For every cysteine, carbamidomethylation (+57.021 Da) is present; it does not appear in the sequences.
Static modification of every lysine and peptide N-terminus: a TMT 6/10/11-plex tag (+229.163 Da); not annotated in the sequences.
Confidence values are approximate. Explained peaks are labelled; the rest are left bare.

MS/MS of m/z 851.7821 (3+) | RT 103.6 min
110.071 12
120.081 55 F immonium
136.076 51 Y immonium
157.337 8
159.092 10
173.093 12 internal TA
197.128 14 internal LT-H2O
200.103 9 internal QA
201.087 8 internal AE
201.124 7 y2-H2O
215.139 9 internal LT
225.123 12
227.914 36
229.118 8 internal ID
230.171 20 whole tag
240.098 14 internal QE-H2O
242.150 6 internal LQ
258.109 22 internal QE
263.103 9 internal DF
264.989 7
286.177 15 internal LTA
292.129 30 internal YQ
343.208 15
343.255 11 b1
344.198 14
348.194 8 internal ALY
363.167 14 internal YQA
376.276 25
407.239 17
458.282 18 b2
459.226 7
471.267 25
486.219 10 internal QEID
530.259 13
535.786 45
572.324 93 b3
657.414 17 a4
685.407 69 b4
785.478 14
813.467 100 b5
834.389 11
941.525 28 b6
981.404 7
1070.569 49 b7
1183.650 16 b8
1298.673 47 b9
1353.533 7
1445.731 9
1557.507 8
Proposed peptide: LDNLQQEIDFLTALYQAELS
Certainty: high, 99%
Competing matches: -
PTMs: only the fixed ones
Formula: C112[13C]4H182N25[15N]O38
Theoretical neutral mass: 2552.3213 Da
Backbone bonds with an ion: 9 of 19
Source protein: Keratin, type II cytoskeletal 1 (KRT1, P04264)
Residues: 305-324
Protein's organism: Homo sapiens
Peptide ends: one end was not made by the enzyme
Residues whose order the peaks leave open: F10-S20

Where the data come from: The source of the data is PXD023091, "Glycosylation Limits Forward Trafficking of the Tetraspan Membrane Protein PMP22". Taxon: Homo sapiens. Sample details: strain: HEK293; material: cell lysate; treatment: anti-myc co-immunoprecipitation (PMP22 bait); extract: anti-myc immunoprecipitate; method: TMT 6-plex, MudPIT LC-MS/MS. The proteins were cleaved with trypsin. Fragmentation by HCD.